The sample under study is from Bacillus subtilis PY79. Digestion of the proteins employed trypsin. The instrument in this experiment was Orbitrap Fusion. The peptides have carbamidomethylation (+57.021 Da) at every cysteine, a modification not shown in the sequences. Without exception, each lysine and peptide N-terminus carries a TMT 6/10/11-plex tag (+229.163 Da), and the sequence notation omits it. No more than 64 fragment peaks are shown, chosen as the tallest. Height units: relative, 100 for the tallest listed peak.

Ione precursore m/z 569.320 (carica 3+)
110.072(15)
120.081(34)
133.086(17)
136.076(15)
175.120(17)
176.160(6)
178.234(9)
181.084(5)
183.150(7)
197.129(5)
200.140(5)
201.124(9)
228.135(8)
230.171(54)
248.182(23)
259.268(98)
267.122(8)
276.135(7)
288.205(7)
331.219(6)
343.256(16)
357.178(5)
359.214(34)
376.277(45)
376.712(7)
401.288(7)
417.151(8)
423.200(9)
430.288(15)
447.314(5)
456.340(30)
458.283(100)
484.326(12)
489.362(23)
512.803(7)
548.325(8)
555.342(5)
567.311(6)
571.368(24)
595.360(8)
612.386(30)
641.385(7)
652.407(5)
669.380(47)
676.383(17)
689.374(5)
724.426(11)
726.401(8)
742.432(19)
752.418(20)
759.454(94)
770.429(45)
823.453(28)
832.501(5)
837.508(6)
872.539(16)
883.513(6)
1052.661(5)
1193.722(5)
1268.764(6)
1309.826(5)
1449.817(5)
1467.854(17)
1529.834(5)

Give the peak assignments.
mz,ion
175.120,y1
288.205,y2
401.288,y3
548.325,y4
676.383,y5
823.453,y6
359.214,b1
458.283,b2
555.342,b3
669.380,b4
770.429,b5
883.513,b6
484.326,y4-64
612.386,y5-64
759.454,y6-64
872.539,y7-64
567.311,y9-18(2+)
752.418,b5-18
1467.854,b11-64
331.219,a1
430.288,a2
641.385,a4
742.432,a5
120.081,imm(F)
230.171,whole tag

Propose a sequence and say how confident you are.
EVPNTLFQM(ox)LLR
How sure: confident
Also possible: none

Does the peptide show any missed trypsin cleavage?
There are none.

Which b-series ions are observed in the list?
b1, b2, b3, b4, b5 and b6.